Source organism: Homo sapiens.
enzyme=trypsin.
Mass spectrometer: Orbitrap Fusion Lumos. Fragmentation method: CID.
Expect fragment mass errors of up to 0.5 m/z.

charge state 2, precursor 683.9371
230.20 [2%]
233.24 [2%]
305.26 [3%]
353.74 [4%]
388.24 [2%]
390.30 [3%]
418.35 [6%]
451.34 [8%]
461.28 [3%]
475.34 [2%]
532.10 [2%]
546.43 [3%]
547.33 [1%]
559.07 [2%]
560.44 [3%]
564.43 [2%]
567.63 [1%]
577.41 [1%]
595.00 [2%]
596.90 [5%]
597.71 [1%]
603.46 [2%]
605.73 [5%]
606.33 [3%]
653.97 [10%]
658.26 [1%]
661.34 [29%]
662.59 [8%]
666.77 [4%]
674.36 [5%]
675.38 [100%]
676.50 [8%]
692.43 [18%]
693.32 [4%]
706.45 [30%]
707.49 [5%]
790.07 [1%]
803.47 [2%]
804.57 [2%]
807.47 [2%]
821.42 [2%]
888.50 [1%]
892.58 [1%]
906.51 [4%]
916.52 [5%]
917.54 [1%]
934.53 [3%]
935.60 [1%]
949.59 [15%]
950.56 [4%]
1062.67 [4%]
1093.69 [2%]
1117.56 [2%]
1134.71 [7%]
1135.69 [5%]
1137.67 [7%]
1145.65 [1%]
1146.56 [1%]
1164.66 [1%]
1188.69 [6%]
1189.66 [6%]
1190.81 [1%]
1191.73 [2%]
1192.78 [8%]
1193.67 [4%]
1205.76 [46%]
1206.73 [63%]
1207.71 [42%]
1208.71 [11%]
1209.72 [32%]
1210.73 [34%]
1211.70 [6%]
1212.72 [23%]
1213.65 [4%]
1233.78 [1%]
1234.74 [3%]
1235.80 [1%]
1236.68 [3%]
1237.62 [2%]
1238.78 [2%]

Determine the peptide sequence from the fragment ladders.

Precursor: m/z 683.9371; charge: 2+; neutral mass: 1365.860 Da.

b ladder from the N-terminus, baseline proton = 1.007:
b1 418.35: +417.34 = L/I with the terminal +304.21
b(n) 546.43: +128.08 = a gap that could be Q, or A + G
b(n) 661.34: +114.91 = D
b(n) 1093.69: +432.35 = K(+304.21)
b(n) 1192.78: +99.09 = V
Interval from the last b ion to the full peptide (MH+ less H2O): 156.08 = R

Reading, N- to C-terminus: (tmtpro)-L[gap 128.08]DK(tmtpro)VR (unresolved stretches are given as masses). Any L could be I.

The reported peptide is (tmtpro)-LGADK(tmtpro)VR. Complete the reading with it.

GA accounts for the 128.08 gap (calc. 128.059).
Peptide mass: 1365.859 Da (calculated).

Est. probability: 98%
Peak assignments: {"706.45": "y3", "949.59": "y6", "418.35": "b1", "546.43": "b3", "661.34": "b4", "1093.69": "b5", "1192.78": "b6", "390.30": "a1", "675.38": "parent-H2O^2", "547.33": "b3 isotope", "707.49": "y3 isotope", "950.56": "y6 isotope", "1193.67": "b6 isotope"}